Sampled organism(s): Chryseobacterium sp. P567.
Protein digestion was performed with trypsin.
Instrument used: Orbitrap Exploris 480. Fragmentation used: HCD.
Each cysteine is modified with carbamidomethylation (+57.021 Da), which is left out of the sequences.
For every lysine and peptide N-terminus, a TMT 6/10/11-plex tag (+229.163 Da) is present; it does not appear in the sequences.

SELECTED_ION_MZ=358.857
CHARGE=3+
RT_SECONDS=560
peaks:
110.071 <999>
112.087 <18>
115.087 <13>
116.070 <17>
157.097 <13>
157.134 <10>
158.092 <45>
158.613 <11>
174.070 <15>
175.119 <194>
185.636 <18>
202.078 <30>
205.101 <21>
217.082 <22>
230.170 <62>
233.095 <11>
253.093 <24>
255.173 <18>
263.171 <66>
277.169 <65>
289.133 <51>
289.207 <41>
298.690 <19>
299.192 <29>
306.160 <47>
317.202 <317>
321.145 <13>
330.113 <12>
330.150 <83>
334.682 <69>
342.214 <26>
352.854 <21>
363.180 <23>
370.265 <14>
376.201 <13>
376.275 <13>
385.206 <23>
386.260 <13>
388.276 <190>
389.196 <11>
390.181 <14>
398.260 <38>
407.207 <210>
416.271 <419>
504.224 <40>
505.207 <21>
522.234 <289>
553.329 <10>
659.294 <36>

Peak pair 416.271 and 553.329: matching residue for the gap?
The residue matching the gap of 137.058 is histidine (H), residue mass 137.059.

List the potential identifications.
SVHDTMR (very high, 99%)

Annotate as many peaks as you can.
110.071 imm(H), 112.087 imm(R-NH3), 158.092 y1-NH3, 175.119 y1, 205.101 int TM-CO, 217.082 int DT, 230.170 cleaved tag, 233.095 int TM, 253.093 int HD, 277.169 b3++, 289.133 y2-NH3, 289.207 a1, 306.160 y2, 317.202 b1, 321.145 y5-H2O++, 330.150 y5++, 334.682 b4++, 352.854 prec-H2O+++, 376.201 b5-H2O++, 385.206 b5++, 388.276 a2, 389.196 y3-H2O, 390.181 y3-NH3, 398.260 b2-H2O, 407.207 y3, 416.271 b2, 504.224 y4-H2O, 505.207 y4-NH3, 522.234 y4, 553.329 b3, 659.294 y5